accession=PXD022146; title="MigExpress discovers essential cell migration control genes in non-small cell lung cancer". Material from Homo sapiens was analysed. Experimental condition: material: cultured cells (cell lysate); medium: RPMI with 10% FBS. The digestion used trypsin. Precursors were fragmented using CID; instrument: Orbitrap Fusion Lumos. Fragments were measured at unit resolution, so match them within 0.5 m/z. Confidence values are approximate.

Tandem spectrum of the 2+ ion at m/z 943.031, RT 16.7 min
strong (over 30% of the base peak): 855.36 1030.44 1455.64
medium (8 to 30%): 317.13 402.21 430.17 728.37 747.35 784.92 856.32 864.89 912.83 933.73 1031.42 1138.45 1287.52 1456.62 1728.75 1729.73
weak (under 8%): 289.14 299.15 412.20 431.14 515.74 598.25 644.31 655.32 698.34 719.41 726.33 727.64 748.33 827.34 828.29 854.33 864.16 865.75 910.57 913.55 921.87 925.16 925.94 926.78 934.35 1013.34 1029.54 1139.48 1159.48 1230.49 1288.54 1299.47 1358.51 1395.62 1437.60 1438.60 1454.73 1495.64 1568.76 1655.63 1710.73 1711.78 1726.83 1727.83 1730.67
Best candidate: (+229.16)-SIPAGAEPGEK(+229.16)GSAR
Confidence in the match: 99%
Could also be: none
Modifications: a TMT 6/10/11-plex tag on the N-terminus and a TMT 6/10/11-plex tag on K11
Elemental formula: C75[13C]8H139N21[15N]2O26
Calculated monoisotopic mass: 1884.0471 Da
Bonds covered: 10 of 14
Source protein: Jupiter microtubule associated homolog 2 (JPT2, Q9H910)
Location: 132-146
Measured neutral mass: 1884.047 Da
Order not fixed by the main ion series: P8-E10, G12-A14
Peak assignments: 289.14 -> a1+; 317.13 -> b1+; 402.21 -> a2+; 412.20 -> b2-H2O+; 430.17 -> b2+; 431.14 -> b2+ M+1; 515.74 -> y8++; 598.25 -> b4+; 655.32 -> b5+; 698.34 -> a6+; 726.33 -> b6+; 728.37 -> y13++; 747.35 -> y5+; 748.33 -> y5+ M+1; 784.92 -> y14++; 827.34 -> a7+; 855.36 -> b7+; 856.32 -> b7+ M+1; 933.73 -> p-H2O++; 1030.44 -> y8+; 1031.42 -> y8+ M+1; 1138.45 -> b10+; 1139.48 -> b10+ M+1; 1159.48 -> y9+; 1230.49 -> y10+; 1287.52 -> y11+; 1288.54 -> y11+ M+1; 1358.51 -> y12+; 1437.60 -> y13-H2O+; 1438.60 -> y13-NH3+; 1455.64 -> y13+; 1456.62 -> y13+ M+1; 1495.64 -> b11+; 1568.76 -> y14+; 1710.73 -> b14+; 1711.78 -> b14+ M+1